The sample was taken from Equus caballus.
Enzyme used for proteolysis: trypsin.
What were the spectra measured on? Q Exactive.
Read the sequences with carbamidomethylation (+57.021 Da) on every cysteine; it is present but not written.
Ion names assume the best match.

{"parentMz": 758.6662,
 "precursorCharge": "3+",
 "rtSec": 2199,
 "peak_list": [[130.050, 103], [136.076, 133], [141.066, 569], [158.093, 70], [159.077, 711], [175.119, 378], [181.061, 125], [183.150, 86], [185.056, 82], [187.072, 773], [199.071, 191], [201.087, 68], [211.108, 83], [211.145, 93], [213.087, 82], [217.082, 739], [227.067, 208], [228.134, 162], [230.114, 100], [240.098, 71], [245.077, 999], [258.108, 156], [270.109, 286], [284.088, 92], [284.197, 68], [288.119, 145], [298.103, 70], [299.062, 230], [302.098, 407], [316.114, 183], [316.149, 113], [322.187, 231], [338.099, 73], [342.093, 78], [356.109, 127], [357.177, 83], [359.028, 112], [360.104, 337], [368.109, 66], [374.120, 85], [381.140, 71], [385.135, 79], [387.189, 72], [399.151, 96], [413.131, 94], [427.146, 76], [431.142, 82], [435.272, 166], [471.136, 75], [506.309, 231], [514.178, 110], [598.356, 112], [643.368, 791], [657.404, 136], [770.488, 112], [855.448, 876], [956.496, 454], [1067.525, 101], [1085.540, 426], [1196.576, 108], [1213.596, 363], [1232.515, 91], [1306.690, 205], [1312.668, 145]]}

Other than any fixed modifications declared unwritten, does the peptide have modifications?
No reportable modification.

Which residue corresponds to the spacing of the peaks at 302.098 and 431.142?
That is a gap of 129.044, so it matches glutamate (E) (residue mass 129.043).

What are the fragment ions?
175.119 (y1 +R), 322.187 (y2 +F), 435.272 (y3 +I), 506.309 (y4 +A), 643.368 (y5 +H), 855.448 (y7 +PD), 956.496 (y8 +T), 1085.540 (y9 +E), 1213.596 (y10 +Q), 1312.668 (y11 +V), 187.072 (b2 +GE), 302.098 (b3 +D), 431.142 (b4 +E), 158.093 (y1-NH3), 1067.525 (y9-H2O), 1196.576 (y10-NH3), 284.088 (b3-H2O), 413.131 (b4-H2O), 159.077 (a2), 199.071 (int SE-H2O), 201.087 (int EA), 213.087 (int PD), 217.082 (int SE), 227.067 (int ED-H2O), 228.134 (int VQ), 230.114 (int QE-CO), 240.098 (int QE-H2O), 245.077 (int ED), 258.108 (int QE), 270.109 (int EAS-H2O), 288.119 (int EAS), 298.103 (int DEA-H2O), 316.114 (int DEA), 316.149 (int SEV), 342.093 (int DED-H2O), 356.109 (int EDE-H2O), 357.177 (int EVQ), 360.104 (int DED), 374.120 (int EDE), 387.189 (int ASEV)

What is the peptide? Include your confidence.
1) GEDEDEASEVQETPDHAIFR: confident, 99%

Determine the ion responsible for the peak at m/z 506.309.
m/z 506.309: y4, the last 4 residues (AIFR), charge 1+.

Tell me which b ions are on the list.
b2, b3 and b4.